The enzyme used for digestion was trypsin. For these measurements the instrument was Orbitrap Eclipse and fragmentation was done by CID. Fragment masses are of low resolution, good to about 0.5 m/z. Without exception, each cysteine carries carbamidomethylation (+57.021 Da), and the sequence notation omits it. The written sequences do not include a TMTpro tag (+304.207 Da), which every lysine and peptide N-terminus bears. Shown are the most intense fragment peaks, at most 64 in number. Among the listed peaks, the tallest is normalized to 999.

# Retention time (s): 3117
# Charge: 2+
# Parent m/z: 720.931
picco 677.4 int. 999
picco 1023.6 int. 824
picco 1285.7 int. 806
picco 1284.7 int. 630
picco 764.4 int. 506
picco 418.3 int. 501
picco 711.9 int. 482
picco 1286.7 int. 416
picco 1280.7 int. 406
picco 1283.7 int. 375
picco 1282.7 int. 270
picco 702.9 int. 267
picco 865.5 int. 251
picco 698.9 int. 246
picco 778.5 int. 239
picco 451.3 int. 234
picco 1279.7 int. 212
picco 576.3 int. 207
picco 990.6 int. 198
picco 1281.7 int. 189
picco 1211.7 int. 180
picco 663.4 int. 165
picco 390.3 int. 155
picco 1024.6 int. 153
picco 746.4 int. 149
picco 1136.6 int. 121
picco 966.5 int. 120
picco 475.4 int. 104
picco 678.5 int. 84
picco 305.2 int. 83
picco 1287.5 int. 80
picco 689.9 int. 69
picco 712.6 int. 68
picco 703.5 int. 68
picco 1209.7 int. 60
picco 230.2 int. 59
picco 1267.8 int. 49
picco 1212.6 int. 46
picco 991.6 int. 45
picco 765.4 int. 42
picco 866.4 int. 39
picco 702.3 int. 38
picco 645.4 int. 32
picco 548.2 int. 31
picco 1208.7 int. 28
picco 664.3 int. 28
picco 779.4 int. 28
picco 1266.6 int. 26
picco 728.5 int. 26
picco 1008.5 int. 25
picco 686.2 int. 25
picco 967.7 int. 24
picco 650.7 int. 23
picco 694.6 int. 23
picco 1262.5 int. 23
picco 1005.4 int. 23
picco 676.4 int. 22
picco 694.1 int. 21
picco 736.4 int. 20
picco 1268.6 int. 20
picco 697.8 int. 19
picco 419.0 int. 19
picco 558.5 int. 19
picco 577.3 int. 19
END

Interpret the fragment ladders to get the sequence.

From precursor m/z 720.931 and charge 2+, the neutral mass comes to 1439.847 Da.

y series from the C-terminal end, starting value H2O + H+ (19.018):
y1 451.3: +432.3 = K(+304.21)
y3 677.4: +226.1 = a gap consistent with E + P, or L/I + L/I
y4 778.5: +101.1 = T
y5 865.5: +87.0 = S
y6 966.5: +101.0 = T
y7 1023.6: +57.1 = G
The whole peptide (MH+) lies 417.3 above the last y ion, matching L/I with the terminal +304.21

b ions: N-terminus first, starting mass one proton (1.007):
b1 418.3: +417.3 = L/I with the terminal +304.21
b2 475.4: +57.1 = G
b3 576.3: +100.9 = T
b4 663.4: +87.1 = S
b5 764.4: +101.0 = T
b7 990.6: +226.2 = a gap consistent with E + P, or L/I + L/I
Between the last b ion and the whole peptide (MH+ - H2O): 432.2 = K(+304.21)

Reading, N- to C-terminus: LGTST{226.2}K (unresolved stretches are given as masses). Any L could be I.

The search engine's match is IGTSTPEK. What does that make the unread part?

PE weighs 226.095, for the gap of 226.2.
Its calculated mass is 1439.848 Da, and the precursor gives 1439.847.

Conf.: 99%
Peaks accounted for:
- y3, 677.4
- y7, 1023.6
- b5, 764.4
- b1, 418.3
- precursor-H2O^2, 711.9
- y5, 865.5
- y4, 778.5
- y1, 451.3
- b3, 576.3
- b7, 990.6
- b4, 663.4
- a1, 390.3
- y7 isotope, 1024.6
- b5-H2O, 746.4
- y6, 966.5
- b2, 475.4
- y3 isotope, 678.5
- b7 isotope, 991.6
- b5 isotope, 765.4
- y5 isotope, 866.4
- b4-H2O, 645.4
- a3, 548.2
- b4 isotope, 664.3
- y4 isotope, 779.4
- a5, 736.4
- b3 isotope, 577.3